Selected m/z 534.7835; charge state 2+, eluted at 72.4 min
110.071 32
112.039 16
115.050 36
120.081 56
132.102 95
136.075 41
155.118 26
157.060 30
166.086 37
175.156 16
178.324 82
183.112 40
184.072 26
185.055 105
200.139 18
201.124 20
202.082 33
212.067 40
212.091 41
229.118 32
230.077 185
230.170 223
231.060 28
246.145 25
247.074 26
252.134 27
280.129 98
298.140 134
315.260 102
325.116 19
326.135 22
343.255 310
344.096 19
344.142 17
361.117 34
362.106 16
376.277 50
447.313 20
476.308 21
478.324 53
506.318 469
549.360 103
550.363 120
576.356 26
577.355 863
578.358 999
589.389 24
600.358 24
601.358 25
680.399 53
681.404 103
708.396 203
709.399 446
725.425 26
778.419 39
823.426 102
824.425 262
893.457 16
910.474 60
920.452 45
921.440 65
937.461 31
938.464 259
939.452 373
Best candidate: [TMT6plex]-LYAMN[Deamidated]NI
Est. probability: 98%
Alternatives: none
Chemical formula: C45[13C]4H78N9[15N]O14S; Share of listed intensity explained: 39%; Bond coverage: 6 of 6; Stretches of unproven order: none
Identified fragments:
mz,ion
132.10,y1
136.08,imm. Y
229.12,y2-NH3
230.17,tag ion
246.15,y2
315.26,a1
343.26,b1
344.14,y3-NH3
361.12,int(MN[Deamidated]N)
478.32,a2
506.32,b2
549.36,a3
577.36,b3
680.40,a4
708.40,b4
823.43,b5
937.46,b6

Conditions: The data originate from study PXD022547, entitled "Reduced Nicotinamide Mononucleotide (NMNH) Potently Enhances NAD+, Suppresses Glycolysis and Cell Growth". The sample under study is from Homo sapiens. Conditions of this sample: material: cultured cells. The enzyme used for digestion was trypsin. Acquired on Orbitrap Fusion Lumos with HCD.